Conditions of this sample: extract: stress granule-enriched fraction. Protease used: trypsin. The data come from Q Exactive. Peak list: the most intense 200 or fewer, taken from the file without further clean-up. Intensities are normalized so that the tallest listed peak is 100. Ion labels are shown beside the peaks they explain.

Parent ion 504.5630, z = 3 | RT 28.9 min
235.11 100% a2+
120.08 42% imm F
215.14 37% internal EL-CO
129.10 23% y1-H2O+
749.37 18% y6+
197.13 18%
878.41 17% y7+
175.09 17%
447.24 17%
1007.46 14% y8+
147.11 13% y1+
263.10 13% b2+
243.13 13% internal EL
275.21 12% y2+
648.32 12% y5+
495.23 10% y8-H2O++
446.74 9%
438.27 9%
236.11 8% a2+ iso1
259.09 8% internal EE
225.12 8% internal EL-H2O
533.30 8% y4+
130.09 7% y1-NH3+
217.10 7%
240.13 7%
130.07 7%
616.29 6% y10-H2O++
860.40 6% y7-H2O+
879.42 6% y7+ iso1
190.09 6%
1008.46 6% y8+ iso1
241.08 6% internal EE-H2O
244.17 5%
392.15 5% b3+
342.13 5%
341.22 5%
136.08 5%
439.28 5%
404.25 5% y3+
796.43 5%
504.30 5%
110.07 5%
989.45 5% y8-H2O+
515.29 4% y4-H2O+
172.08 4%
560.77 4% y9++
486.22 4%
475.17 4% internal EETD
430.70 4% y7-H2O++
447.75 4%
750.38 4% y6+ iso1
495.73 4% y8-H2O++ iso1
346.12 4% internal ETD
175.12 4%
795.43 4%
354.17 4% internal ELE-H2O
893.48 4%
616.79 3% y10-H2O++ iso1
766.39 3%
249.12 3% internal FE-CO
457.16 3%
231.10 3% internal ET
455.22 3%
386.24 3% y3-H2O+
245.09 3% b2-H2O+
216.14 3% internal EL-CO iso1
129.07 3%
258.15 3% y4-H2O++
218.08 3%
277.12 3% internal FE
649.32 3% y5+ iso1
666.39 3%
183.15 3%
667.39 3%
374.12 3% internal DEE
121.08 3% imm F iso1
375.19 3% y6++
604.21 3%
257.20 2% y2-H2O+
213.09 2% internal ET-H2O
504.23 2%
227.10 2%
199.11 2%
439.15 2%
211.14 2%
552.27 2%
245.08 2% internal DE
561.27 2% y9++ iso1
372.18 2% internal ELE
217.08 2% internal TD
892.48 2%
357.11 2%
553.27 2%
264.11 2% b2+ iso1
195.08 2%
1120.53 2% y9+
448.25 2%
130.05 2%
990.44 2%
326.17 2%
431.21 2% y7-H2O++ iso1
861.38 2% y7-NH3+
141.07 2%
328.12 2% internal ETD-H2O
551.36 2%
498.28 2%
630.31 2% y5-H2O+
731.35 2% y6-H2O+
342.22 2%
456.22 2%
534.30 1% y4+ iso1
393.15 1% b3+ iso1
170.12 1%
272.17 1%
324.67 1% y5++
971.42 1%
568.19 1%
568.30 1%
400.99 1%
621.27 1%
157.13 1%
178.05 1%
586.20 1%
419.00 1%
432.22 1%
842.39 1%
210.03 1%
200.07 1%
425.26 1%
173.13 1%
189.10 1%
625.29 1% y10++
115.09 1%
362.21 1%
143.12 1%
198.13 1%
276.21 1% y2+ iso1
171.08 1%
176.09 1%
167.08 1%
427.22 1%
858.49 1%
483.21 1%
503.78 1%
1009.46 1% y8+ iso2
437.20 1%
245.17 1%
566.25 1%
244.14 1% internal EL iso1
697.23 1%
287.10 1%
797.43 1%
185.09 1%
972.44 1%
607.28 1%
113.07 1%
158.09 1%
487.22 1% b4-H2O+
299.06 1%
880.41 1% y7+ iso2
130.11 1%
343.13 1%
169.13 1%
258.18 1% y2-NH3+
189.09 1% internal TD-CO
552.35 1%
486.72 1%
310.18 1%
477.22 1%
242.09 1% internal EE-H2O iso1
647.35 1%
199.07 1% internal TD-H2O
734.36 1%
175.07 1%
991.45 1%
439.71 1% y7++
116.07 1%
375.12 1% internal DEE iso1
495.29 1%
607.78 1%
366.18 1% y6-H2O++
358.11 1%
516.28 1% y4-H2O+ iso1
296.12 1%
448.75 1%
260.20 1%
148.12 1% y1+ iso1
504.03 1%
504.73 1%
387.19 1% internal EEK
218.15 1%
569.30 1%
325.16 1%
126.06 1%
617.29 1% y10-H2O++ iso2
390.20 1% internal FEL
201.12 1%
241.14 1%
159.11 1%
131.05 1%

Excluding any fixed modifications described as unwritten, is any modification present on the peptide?
No modifications to list.

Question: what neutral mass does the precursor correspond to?
First m/z − 1.00728, then × 3: 1510.667 Da.

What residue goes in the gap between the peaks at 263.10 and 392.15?
The two peaks differ by 129.05; this matches glutamate (E), residue mass 129.04.

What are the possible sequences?
DFELEETDEEKK 0.99

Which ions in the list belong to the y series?
y1, y2, y3, y4, y5, y6, y7, y8, y9 and y10.

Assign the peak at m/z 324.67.
That's y5++ at m/z 324.67, in other words the last 5 residues (DEEKK), charge 2+.

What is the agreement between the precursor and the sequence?
The calculated value is m/z 504.5631, and the resulting error is -0.2 ppm.